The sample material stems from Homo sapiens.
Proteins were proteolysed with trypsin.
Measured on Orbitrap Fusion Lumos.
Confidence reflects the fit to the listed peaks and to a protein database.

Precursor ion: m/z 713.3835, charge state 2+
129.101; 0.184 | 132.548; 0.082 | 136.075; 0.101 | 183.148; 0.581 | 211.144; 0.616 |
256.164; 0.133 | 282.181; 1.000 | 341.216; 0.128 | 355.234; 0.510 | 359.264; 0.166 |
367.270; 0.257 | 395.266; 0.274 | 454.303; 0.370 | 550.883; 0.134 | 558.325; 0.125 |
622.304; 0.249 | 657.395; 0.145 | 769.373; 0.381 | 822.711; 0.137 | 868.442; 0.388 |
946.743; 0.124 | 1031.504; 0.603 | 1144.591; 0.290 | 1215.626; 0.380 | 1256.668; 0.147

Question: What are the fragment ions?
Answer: {"y5": 622.30, "y6": 769.37, "y7": 868.44, "y8": 1031.50, "y9": 1144.59, "y10": 1215.63, "b2": 211.14, "b3": 282.18, "b4": 395.27, "b5": 558.33, "b6": 657.40, "y1-H2O": 129.10, "a2": 183.15, "a4": 367.27, "Imm-Y": 136.08}

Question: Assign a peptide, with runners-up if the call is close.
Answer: PLALYVFSHNHK [99%]